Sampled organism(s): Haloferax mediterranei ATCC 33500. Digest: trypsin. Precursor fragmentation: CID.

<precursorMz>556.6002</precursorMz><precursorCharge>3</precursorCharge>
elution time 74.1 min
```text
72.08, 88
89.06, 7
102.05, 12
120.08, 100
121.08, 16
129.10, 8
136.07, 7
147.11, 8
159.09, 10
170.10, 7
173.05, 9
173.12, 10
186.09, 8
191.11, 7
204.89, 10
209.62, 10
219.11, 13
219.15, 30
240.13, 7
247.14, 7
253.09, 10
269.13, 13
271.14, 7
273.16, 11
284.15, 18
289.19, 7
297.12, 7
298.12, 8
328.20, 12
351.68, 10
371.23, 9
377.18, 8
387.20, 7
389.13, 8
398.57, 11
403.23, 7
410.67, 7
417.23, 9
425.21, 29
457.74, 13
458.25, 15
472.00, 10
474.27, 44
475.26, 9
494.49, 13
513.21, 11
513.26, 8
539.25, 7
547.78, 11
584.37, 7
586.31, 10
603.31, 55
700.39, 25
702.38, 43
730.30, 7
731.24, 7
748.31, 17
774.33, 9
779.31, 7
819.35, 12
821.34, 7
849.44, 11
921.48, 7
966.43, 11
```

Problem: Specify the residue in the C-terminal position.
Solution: Lysine (K)

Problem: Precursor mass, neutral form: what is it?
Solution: 1666.779 Da [(m/z − 1.00728) × 3].

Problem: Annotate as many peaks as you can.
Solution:
120.08  immonium F
72.08  immonium V
603.31  y7
474.27  y6
702.38  y8
219.15  int(FV-CO)
748.31  b7
219.11  b2
102.05  immonium E
819.35  b8
849.44  y9
966.43  b9
173.05  int(GD)
147.11  y1
186.09  int(GGA)
247.14  int(FV)
271.14  int(GAAA)
289.19  y3
730.30  b7-H2O

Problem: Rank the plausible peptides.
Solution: AFGDDELAFVEGGAAAK - 99%

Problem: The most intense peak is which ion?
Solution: What appears at m/z 120.08 is immonium F, namely the immonium ion of phenylalanine.